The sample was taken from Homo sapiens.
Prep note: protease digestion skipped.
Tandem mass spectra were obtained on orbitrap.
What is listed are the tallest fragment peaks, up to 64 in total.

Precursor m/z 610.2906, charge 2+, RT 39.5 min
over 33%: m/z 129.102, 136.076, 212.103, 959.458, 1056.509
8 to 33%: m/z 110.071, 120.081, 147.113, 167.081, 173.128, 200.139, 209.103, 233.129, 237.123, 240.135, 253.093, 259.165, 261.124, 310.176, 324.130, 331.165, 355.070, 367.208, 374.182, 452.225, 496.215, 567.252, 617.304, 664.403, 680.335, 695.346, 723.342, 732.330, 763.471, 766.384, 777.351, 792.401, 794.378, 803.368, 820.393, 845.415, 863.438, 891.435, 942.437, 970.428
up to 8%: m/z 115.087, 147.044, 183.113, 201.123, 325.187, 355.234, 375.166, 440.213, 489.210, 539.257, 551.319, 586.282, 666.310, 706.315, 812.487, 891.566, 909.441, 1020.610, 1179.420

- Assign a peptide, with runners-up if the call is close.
  YPNIDKDHAF
Estimated confidence: 0.99
Other contenders: none in contention

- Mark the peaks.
  136.08 -> Imm-Y, 1056.51 -> y9, 959.46 -> y8, 732.33 -> y6, 845.42 -> y7, 110.07 -> Imm-H, 374.18 -> y3, 233.13 -> a2, 261.12 -> b2, 617.30 -> y5, 120.08 -> Imm-F, 496.22 -> internal DKDH, 942.44 -> y8-NH3, 452.23 -> internal KDHA, 237.12 -> y2, 324.13 -> internal DHA, 489.21 -> y4, 375.17 -> b3, 325.19 -> internal PNI, 440.21 -> internal PNID
Looks chimeric with: VTEKVLAAVYK [z=2] - 147.11 -> y1, 201.12 -> b2, 310.18 -> y2, 551.32 -> y5, 664.40 -> y6, 763.47 -> y7, 812.49 -> b8, 891.57 -> y8, 1020.61 -> y9